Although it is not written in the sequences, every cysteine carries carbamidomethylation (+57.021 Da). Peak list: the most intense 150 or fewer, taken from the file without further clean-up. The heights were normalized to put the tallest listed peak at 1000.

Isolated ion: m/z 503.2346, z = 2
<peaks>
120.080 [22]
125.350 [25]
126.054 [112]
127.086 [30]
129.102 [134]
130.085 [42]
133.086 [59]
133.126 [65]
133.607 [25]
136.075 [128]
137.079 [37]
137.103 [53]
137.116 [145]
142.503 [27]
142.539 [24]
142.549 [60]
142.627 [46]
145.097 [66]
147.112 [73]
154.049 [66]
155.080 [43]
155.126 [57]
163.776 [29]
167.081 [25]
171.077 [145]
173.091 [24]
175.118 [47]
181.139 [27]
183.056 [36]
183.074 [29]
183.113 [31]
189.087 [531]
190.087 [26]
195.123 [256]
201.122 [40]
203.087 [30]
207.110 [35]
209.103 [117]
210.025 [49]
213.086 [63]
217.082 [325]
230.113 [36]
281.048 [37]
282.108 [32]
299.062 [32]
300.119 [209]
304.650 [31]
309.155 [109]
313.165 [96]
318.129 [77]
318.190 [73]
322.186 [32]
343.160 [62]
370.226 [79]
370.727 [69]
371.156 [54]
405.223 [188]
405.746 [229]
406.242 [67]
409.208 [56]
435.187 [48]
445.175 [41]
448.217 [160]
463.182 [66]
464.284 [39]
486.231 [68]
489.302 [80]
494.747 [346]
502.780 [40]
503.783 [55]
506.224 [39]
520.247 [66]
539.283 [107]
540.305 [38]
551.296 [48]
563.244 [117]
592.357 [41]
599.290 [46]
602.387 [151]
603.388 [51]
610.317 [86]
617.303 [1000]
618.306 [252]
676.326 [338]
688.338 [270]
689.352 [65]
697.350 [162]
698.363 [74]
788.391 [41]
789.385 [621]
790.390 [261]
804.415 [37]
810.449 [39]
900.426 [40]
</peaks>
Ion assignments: y5 = 617.303; y7 = 789.385; a2 = 189.087; b2 = 217.082; y6 = 688.338; y7 13C = 790.390; y5 13C = 618.306; b3-H2O = 300.119; y3 = 405.223; y1-H2O = 137.116; imm. Y = 136.075; y5 2+ = 309.155; b3 = 318.129; y2 = 318.190; y4 = 520.247; internal PDSY = 463.182; internal TA-CO = 145.097; internal PD = 213.086; y1 = 155.126; b4-H2O = 371.156; y5-H2O = 599.290; internal TA-H2O = 155.080; y8-H2O = 900.426; imm. Y 13C = 137.079; internal TA = 173.091
ID: SETAPDSYK[Label:13C(6)15N(2)]
Match probability: 99%
Other candidates: none
Backbone bonds with an ion: 7 of 8

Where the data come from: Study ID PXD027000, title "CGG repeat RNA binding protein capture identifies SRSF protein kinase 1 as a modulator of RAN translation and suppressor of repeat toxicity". The sample analysed here came from Homo sapiens. The study captures proteins bound to CGG repeat RNA inside cells to find regulators of repeat-associated non-AUG (RAN) translation in FXTAS. HEK293T cells were SILAC-labelled, with light cells expressing a PP7-tagged AUG-nLuc control RNA, medium cells a CGG100 repeat RNA and heavy cells a GGGGCC70 repeat RNA. Tagged RNAs were pulled down via FLAG-tagged PP7 coat protein under basal conditions or after thapsigargin-induced stress, in two independent experiments. Sample details: strain: HEK293T; material: cells; extract: FLAG pull-down of PP7-tagged RNA. The enzyme used for digestion was trypsin. Peptides were fragmented with HCD and the spectra were recorded on Orbitrap Fusion.